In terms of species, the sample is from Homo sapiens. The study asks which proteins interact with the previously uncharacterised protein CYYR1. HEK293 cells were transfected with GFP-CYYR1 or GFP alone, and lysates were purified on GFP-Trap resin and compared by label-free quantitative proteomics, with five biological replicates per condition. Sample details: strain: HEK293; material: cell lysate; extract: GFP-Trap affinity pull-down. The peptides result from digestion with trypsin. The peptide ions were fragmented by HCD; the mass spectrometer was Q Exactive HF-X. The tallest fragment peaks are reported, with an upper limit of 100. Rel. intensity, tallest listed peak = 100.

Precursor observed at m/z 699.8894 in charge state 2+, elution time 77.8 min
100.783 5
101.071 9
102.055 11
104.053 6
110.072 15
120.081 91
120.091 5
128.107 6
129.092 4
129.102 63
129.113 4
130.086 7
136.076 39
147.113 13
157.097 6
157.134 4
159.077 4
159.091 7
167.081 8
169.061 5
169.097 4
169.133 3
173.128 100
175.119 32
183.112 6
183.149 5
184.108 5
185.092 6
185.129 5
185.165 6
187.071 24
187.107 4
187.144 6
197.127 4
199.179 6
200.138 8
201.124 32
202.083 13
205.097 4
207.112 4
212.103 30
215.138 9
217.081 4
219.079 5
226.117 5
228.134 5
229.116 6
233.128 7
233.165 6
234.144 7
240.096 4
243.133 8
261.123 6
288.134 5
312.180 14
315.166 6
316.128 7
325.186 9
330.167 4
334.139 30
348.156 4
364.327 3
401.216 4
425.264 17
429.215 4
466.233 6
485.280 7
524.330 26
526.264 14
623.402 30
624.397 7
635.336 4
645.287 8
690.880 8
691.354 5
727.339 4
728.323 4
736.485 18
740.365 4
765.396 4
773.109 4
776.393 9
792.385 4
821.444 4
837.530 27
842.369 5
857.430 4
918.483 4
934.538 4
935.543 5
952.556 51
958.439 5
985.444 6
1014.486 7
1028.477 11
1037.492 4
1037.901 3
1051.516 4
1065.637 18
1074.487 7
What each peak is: 175.119 y1, 312.180 y2, 425.264 y3, 524.330 y4, 623.402 y5, 736.485 y6, 837.530 y7, 952.556 y8, 1065.637 y9, 187.071 b2, 334.139 b3, 776.393 b7, 934.538 y8-H2O, 935.543 y8-NH3, 169.061 b2-H2O, 316.128 b3-H2O, 429.215 b4-H2O, 645.287 b6-H2O, 857.430 b8-H2O, 102.055 a1, 159.077 a2, 690.880 precursor-H2O++, 187.144 internal TL-CO, 197.127 internal TL-H2O, 201.124 internal LD-CO, 205.097 internal GF, 215.138 internal TL, 217.081 internal DT, 229.116 internal LD, 330.167 internal LDT, 110.072 immonium H, 120.081 immonium F, 129.113 immonium R
Suggested sequence: EGFLDTLVVLHR
Match probability: 0.99
Modifications: none
Molecular formula: C64H103N17O18
Monoisotopic mass: 1397.7667 Da
Precursor mass error: -1.8 ppm
Backbone bonds with an ion: 10 of 11
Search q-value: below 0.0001